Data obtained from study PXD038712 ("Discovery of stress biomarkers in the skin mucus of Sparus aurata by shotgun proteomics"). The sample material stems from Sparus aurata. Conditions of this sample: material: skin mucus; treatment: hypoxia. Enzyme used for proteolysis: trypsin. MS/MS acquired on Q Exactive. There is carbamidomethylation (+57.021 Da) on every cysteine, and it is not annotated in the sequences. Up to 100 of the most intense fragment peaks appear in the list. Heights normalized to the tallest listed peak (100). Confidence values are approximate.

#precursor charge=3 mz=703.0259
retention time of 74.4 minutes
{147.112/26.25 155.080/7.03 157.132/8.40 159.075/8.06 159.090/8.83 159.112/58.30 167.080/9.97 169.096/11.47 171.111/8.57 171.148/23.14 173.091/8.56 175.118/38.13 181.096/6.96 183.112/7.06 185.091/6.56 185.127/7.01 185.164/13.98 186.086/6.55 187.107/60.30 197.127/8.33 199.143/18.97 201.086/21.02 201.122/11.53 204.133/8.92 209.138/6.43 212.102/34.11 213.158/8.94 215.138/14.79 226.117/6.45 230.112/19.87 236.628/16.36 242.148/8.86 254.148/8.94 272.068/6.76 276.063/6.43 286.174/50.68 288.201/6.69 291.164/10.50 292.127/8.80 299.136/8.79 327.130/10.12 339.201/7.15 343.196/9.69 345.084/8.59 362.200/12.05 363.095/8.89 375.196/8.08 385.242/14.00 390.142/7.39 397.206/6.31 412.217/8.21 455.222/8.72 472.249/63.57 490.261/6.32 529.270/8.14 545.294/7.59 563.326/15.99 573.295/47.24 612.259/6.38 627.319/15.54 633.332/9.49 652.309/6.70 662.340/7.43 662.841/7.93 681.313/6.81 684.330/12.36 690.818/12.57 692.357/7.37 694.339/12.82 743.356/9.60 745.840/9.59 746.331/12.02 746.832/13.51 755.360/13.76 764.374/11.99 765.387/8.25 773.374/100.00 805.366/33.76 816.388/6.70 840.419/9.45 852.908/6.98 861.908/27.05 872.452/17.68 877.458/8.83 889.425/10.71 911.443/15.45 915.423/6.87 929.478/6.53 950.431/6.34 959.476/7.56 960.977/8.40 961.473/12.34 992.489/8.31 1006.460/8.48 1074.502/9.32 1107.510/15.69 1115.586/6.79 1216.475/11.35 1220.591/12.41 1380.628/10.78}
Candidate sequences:
#1 SVVVITQCIDDLHHQAGSK, probability 0.99
PTMs: only the fixed ones
Theoretical neutral mass: 2106.0528 Da
Species: Sparus aurata
Neutral mass: 2106.056 Da
Order not fixed by the main ion series: S1-V2, T6-Q7, G17-S18
Fragment assignments: y1 at 147.112 | a2 at 159.112 | b2-H2O at 169.096 | y4-NH3²⁺ at 173.091 | b2 at 187.107 | y5-H2O²⁺ at 236.628 | b3 at 286.174 | y3 at 291.164 | internal ITQ at 343.196 | y4 at 362.200 | b4 at 385.242 | internal TQC at 390.142 | y5-H2O at 472.249 | y5 at 490.261 | y6 at 627.319 | y12²⁺ at 690.818 | y13-H2O²⁺ at 745.840 | y13-NH3²⁺ at 746.331 | y13-NH3²⁺ M+1 at 746.832 | y7 at 764.374 | y14²⁺ at 805.366 | y15-H2O²⁺ at 852.908 | y15²⁺ at 861.908 | y8 at 877.458 | y16²⁺ at 911.443 | y17²⁺ at 960.977 | y17²⁺ M+1 at 961.473 | y9 at 992.489 | y10 at 1107.510 | y11 at 1220.591 | y12 at 1380.628